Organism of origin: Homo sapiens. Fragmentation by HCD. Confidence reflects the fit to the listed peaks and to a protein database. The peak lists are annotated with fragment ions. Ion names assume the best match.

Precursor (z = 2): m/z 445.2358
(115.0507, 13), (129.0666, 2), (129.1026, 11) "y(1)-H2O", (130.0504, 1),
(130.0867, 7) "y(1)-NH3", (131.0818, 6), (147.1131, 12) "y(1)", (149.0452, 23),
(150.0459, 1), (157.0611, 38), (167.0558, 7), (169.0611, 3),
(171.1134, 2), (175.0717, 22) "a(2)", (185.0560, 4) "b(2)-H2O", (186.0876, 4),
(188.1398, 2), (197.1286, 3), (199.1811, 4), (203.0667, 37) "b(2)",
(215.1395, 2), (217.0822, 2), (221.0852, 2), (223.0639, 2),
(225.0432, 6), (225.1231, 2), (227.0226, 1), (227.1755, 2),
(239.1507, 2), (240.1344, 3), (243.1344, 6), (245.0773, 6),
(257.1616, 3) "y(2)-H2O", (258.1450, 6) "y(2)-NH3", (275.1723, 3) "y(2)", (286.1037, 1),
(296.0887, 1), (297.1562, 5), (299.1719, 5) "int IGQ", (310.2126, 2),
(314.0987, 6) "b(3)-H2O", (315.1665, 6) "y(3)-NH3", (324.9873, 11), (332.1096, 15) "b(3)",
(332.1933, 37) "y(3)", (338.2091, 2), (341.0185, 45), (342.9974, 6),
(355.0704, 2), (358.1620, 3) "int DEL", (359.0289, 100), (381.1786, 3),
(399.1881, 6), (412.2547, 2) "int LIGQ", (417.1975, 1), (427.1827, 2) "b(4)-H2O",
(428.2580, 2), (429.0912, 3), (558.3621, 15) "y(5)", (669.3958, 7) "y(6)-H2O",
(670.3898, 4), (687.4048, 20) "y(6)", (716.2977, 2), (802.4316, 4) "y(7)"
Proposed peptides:
1. SDELIGQK - firm, 99%
Mods: none | Molecular formula: C37H64N10O15 | Calculated mass: 888.4553 Da | Share of listed intensity explained: 40% | Bonds covered: 6 of 7 | Source protein: Triosephosphate isomerase (TPI1, P60174) | Protein's organism: Homo sapiens | Order taken from the database: none